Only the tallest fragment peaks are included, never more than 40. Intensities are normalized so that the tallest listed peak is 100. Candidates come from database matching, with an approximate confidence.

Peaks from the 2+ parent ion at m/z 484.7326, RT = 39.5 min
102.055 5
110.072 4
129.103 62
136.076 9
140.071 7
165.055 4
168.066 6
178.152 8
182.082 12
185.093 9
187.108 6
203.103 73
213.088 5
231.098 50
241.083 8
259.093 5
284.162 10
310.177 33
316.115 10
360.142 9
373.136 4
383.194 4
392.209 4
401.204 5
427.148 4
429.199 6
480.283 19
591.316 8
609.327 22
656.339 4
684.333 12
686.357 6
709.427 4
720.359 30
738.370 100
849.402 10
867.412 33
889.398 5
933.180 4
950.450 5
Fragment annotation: {"102.055": "immonium E", "136.076": "immonium Y", "182.082": "y1", "203.103": "a2", "213.088": "b2-H2O", "231.098": "b2", "241.083": "internal EE-H2O", "259.093": "internal EE", "310.177": "y2", "316.115": "internal EEG", "360.142": "b3", "429.199": "internal EEGL", "480.283": "y4", "591.316": "y5-H2O", "609.327": "y5", "720.359": "y6-H2O", "738.370": "y6", "849.402": "y7-H2O", "867.412": "y7"}
What it could be:
* TEEEGLKY (0.99)
Modified residues: none
Molecular formula: C42H65N9O17
Bond coverage: 6 of 7
Neutral mass: 967.451 Da
Order not fixed by the main ion series: G5-L6

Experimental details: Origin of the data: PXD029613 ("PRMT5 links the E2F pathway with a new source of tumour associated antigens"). Source species: Homo sapiens. Which protease was used? None; the peptides were measured undigested. Data acquired on Orbitrap Fusion Lumos.